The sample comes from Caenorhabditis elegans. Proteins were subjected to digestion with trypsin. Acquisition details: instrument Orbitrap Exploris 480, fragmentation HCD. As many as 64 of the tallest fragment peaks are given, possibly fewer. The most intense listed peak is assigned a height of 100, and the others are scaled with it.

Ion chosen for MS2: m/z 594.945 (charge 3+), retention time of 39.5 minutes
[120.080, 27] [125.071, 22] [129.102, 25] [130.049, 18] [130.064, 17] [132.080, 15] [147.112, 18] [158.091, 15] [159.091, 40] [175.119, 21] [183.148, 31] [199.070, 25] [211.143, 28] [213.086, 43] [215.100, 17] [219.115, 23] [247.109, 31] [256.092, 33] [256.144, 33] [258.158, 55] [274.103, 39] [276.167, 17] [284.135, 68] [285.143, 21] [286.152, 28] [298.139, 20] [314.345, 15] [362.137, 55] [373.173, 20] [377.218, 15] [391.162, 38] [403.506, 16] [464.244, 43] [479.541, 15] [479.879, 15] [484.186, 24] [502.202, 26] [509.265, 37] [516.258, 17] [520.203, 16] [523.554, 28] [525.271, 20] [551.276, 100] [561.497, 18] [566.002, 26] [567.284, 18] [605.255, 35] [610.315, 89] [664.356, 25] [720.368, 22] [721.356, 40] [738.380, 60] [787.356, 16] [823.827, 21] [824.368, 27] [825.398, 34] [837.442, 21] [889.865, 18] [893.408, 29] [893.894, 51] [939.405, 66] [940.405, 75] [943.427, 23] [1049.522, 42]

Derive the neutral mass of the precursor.
1781.813 Da. Working: subtract the proton mass 1.00728 from the m/z, then multiply by 3.

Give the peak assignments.
147.112 -> y1, 509.265 -> y4, 610.315 -> y5, 738.380 -> y6, 837.442 -> y7, 1049.522 -> y9, 525.271 -> y9++, 130.049 -> b1, 274.103 -> b3, 373.173 -> b4, 520.203 -> b5, 129.102 -> y1-H2O, 720.368 -> y6-H2O, 721.356 -> y6-NH3, 516.258 -> y9-H2O++, 199.070 -> b2-H2O, 256.092 -> b3-H2O, 502.202 -> b5-H2O, 362.137 -> int M[Oxidation]VD, 391.162 -> int SGVM[Oxidation], 120.080 -> imm. F

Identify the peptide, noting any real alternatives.
1. [Acetyl]-SSGVM[Oxidation]VDPDVQTSFQK: 99%

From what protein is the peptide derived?
Actin-depolymerizing factor 1, isoforms a/b (F53E2.2, Q07750), residues 2 to 17.

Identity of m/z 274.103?
Peak m/z 274.103 -> b3: the first 3 residues (SSG), charge 1+.